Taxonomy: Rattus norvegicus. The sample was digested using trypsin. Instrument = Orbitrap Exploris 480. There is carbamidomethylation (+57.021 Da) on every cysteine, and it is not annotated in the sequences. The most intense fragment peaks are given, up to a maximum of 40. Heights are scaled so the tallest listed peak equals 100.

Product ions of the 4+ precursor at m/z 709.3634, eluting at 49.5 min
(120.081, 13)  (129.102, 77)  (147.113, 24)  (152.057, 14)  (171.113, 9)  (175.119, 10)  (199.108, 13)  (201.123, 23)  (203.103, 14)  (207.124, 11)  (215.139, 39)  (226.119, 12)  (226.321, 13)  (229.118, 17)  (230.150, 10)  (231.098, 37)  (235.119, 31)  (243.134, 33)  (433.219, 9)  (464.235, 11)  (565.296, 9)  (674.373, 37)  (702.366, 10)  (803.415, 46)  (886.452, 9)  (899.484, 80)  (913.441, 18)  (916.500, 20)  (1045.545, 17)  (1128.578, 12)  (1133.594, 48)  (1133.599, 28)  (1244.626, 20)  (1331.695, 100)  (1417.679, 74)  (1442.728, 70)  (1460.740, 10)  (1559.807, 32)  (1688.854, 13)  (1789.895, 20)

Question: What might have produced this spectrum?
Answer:
#1 LETKTETIETEVEPTPHPQPLSTEK, 99%

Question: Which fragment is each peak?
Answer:
y1-H2O	129.10
y1	147.11
internal PT-CO	171.11
internal PT	199.11
internal LS	201.12
internal ET-CO	203.10
internal PH-CO	207.12
a2	215.14
internal PQ	226.12
internal EV	229.12
internal TK	230.15
internal ET	231.10
internal PH	235.12
b2	243.13
internal PTPH	433.22
y4	464.24
y6	674.37
b6	702.37
b7	803.42
y16-H2O²⁺	886.45
y8	899.48
b8	916.50
b9	1045.55
b10-H2O	1128.58
y10	1133.59
y12	1331.70
y13-H2O	1442.73
y13	1460.74
y14	1559.81
y15	1688.85
y16	1789.90

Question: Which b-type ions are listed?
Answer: b2, b6, b7, b8 and b9.

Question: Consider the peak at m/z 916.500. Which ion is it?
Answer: mz=916.500; ion=b8; description=the first 8 residues (LETKTETI), charge 1+

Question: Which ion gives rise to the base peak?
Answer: For m/z 1331.695, the assignment is y12: the last 12 residues (PTPHPQPLSTEK), charge 1+.